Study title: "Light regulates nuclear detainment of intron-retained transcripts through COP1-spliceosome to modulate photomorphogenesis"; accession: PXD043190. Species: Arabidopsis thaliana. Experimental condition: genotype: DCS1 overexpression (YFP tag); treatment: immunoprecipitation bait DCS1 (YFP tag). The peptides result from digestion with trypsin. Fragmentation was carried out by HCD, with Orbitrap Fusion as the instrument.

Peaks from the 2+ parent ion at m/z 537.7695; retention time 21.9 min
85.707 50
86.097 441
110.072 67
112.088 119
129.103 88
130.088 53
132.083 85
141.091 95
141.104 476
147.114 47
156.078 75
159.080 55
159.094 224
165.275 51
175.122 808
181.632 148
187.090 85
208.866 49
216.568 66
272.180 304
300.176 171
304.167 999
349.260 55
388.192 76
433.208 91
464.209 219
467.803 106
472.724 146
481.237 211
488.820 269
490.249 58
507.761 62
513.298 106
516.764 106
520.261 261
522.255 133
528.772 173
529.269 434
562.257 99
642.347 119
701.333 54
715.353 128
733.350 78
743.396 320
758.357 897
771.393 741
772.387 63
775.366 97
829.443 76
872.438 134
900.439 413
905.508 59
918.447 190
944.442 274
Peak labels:
175.122 → y1 +R
304.167 → y2 +E
433.208 → y3 +E
562.257 → y4 +E
388.192 → y6^2 +GR
481.237 → y7^2 +W
300.176 → b2 +LW
513.298 → b4 +GR
642.347 → b5 +E
771.393 → b6 +E
900.439 → b7 +E
701.333 → y5-NH3
758.357 → y6-NH3
944.442 → y7-NH3
472.724 → y7-NH3^2
272.180 → a2
743.396 → a6
872.438 → a7
528.772 → p-H2O^2
529.269 → p-NH3^2
86.097 → immonium L/I
112.088 → immonium R-NH3
159.094 → immonium W
Best hit: LWGREEER 0.99
Mods: none
Mass error: -0.9 ppm
Share of listed intensity explained: 68%
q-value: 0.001